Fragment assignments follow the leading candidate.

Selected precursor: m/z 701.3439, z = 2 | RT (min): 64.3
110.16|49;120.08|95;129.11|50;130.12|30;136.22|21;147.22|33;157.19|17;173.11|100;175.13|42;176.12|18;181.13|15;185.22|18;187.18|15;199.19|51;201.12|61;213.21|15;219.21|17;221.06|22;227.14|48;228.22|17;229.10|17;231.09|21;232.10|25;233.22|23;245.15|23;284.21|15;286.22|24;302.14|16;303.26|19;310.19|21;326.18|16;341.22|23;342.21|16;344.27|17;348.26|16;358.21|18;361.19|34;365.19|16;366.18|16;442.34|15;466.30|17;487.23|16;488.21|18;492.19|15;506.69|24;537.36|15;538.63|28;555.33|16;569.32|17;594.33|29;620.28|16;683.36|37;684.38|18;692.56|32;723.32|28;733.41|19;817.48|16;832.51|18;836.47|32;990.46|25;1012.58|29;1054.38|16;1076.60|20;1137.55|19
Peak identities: 173.11: a2, 120.08: imm(F), 201.12: b2, 175.13: y1, 692.56: prec-H2O++, 836.47: y6, 594.33: y4, 723.32: y5, 136.22: imm(Y), 303.26: y2, 157.19: y1-H2O, 466.30: y3, 1054.38: y8, 348.26: b3
Assignment: TVFAM[Oxidation]LEQYQR - 99%
Modifications: oxidation on M5
Monoisotopic mass: 1400.6758 Da
Stretches of unproven order: T1-V2, A4-M5

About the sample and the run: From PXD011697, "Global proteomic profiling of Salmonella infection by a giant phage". Sample species: Salmonella phage SPN3US. The sample: material: cells; medium: M9CA medium with glucose. The protease used was trypsin. Acquired on Orbitrap Fusion Lumos. The fragment scans are low resolution (about ±0.5 m/z).